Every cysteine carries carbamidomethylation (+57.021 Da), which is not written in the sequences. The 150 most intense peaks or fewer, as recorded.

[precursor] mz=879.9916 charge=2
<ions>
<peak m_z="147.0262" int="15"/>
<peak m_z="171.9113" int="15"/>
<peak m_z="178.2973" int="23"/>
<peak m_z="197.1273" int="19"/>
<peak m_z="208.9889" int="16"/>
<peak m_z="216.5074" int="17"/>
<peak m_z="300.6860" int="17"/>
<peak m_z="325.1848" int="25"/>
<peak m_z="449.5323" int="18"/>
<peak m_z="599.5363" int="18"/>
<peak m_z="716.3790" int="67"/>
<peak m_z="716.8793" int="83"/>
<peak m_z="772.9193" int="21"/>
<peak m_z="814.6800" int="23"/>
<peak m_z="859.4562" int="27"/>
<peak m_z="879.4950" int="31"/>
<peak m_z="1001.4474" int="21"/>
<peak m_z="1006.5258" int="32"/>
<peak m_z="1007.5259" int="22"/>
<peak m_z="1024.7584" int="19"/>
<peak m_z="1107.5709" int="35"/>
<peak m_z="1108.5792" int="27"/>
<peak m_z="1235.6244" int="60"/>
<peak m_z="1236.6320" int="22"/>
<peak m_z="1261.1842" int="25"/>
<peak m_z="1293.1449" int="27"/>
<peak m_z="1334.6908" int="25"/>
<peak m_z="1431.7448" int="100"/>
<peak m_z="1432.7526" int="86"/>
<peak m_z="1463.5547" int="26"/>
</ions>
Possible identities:
1. ITIPVQTFSNLQIRE (0.99)
PTMs: none | Elemental formula: C79H131N21O24 | Precursor error: +0.6 ppm | Matched intensity: 68% | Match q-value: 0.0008 | Source protein: Glial fibrillary acidic protein (GFAP, P14136) | Position in protein: 377-391 | Organism: Homo sapiens | Neutral mass: 1757.969 Da | Specificity: one end was not made by the enzyme | Stretches of unproven order: I1-T2, S9-E15
Explained peaks:
b2-H2O+	197.13
PVQ internal	325.18
y12++	716.38
y12++ M+1	716.88
y13++	772.92
y7+	859.46
y8+	1006.53
y8+ M+1	1007.53
y9+	1107.57
y9+ M+1	1108.58
y10+	1235.62
y10+ M+1	1236.63
y11+	1334.69
y12+	1431.74
y12+ M+1	1432.75

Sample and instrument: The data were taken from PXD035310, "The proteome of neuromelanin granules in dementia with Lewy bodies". The biological material was derived from Homo sapiens. The protein sample was treated with trypsin for digestion. Mass spectrometer: Orbitrap Fusion Lumos. Fragmentation method: HCD.